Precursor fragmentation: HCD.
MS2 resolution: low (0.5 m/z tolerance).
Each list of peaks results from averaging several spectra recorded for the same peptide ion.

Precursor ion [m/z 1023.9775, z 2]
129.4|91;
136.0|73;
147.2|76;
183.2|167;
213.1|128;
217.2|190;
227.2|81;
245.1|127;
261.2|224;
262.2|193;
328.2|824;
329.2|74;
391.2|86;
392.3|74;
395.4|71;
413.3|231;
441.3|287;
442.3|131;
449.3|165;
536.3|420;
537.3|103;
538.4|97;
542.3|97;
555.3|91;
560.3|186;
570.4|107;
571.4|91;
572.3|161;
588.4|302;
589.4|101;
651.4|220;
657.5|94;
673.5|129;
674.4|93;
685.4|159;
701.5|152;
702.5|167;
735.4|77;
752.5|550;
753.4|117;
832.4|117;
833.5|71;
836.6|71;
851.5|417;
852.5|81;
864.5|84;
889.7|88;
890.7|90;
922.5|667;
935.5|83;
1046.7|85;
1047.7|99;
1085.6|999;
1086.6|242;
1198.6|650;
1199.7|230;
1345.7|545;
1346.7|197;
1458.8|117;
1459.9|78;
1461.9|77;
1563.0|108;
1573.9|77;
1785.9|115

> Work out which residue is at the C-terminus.
Lysine, symbol K.

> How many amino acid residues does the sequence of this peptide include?
18 residues long.

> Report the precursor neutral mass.
2045.940 Da; that is (m/z − 1.00728) times 2.

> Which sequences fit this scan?
FNPDDLFLYAVTDSGMNK, high, 99%

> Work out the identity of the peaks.
136.0 immonium Y; 147.2 y1; 245.1 b2-NH3; 261.2 y2; 262.2 b2; 392.3 y3; 449.3 y4; 536.3 y5; 537.3 y5+i; 572.3 b5-NH3; 651.4 y6; 673.5 y12^2; 685.4 b6-NH3; 702.5 b6; 735.4 y7-NH3; 752.5 y7; 753.4 y7+i; 832.4 b7-NH3; 851.5 y8; 852.5 y8+i; 922.5 y9; 1085.6 y10; 1086.6 y10+i; 1198.6 y11; 1199.7 y11+i; 1345.7 y12; 1346.7 y12+i; 1458.8 y13; 1459.9 y13+i; 1573.9 y14; 1785.9 y16